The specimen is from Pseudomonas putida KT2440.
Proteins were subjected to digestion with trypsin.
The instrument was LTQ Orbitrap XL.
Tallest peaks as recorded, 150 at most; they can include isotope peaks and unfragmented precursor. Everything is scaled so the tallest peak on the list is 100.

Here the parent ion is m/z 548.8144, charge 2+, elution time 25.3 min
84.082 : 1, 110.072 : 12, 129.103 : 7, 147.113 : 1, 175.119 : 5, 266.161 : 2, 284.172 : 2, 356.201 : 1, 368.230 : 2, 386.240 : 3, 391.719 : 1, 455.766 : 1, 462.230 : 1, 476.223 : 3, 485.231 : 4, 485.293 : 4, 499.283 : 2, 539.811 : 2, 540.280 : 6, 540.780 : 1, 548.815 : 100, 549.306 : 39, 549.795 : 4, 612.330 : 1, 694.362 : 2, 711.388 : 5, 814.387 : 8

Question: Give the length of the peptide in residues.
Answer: Length: 10 residues.

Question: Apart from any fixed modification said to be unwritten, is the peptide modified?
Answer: No, none.

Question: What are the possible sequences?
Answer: VSKAPEPGRR (confidence 99%)

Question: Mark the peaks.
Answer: immonium K-NH3 = 84.082, y1+ = 175.119, y6++ = 356.201, b4-H2O+ = 368.230, b4+ = 386.240, y7++ = 391.719, y8++ = 455.766, y4+ = 485.293, y9++ = 499.283, prec-H2O++ = 539.811, prec++ = 548.815, b6+ = 612.330, y6-NH3+ = 694.362, y6+ = 711.388